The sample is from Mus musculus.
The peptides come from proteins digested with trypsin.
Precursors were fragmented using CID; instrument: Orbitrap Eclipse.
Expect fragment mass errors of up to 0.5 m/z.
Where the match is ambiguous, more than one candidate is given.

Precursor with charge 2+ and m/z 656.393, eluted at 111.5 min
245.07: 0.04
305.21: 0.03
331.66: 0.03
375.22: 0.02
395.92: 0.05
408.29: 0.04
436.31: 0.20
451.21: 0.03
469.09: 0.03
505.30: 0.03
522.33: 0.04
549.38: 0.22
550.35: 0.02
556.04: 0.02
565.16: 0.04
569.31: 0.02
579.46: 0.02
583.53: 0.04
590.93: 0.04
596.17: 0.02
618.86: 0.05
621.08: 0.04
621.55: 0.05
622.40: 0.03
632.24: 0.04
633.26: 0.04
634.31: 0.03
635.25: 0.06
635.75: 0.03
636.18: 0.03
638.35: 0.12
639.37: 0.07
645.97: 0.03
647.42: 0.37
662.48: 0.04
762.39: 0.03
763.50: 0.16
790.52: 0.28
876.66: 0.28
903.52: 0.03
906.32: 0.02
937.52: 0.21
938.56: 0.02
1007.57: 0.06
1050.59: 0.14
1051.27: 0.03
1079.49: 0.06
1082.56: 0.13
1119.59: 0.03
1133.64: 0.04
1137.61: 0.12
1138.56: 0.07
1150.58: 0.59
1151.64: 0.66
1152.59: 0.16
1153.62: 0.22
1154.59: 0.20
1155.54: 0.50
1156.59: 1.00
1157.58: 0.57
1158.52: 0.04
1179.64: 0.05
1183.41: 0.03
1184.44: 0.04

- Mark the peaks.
  375.22	y3
522.33	y4
763.50	y6
876.66	y7
436.31	b1
549.38	b2
662.48	b3
790.52	b4
937.52	b5
1050.59	b6
1137.61	b7
245.07	y2-NH3
505.30	y4-NH3
1119.59	b7-H2O
408.29	a1
647.42	prec-H2O++
550.35	b2 iso1
938.56	b5 iso1
1138.56	b7 iso1

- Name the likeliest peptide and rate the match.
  {"[TMTpro]-MILQFISR": "99%"}

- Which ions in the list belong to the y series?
  y3, y4, y6 and y7.

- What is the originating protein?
  Dynamin-2 (Dnm2, P39054), residues 159 to 166.

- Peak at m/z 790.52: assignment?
  Ion b4 is the peak at m/z 790.52: the first 4 residues (MILQ), charge 1+.

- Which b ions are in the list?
  b1, b2, b3, b4, b5, b6 and b7.